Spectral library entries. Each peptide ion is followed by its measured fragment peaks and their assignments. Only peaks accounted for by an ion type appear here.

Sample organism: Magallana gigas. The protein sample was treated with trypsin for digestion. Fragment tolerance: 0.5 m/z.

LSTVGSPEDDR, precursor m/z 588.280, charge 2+
383.35 <6%> = b4-H2O
458.37 <6%> = b5
488.36 <13%> = y9 2+
527.36 <5%> = b6-H2O
579.04 <100%> = precursor-H2O 2+
631.32 <15%> = y5
718.37 <9%> = y6
775.37 <38%> = y7
776.39 <10%> = y7 iso1
874.42 <5%> = y8
958.47 <8%> = y9-NH3
Reliability: almost certain

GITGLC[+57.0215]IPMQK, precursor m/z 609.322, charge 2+
442.40 <12%> = b5
445.45 <5%> = y7 2+
503.36 <100%> = y4
504.36 <7%> = y4 iso1
524.38 <49%> = y9 2+
584.35 <7%> = b6-H2O
600.22 <63%> = precursor-H2O 2+
602.47 <18%> = b6
616.50 <9%> = y5
697.38 <16%> = b7-H2O
715.47 <60%> = b7
716.45 <9%> = b7 iso1
776.46 <41%> = y6
777.51 <7%> = y6 iso1
889.56 <6%> = y7
943.50 <4%> = b9
946.54 <12%> = y8
1047.57 <5%> = y9
1071.58 <12%> = b10
Reliability: almost certain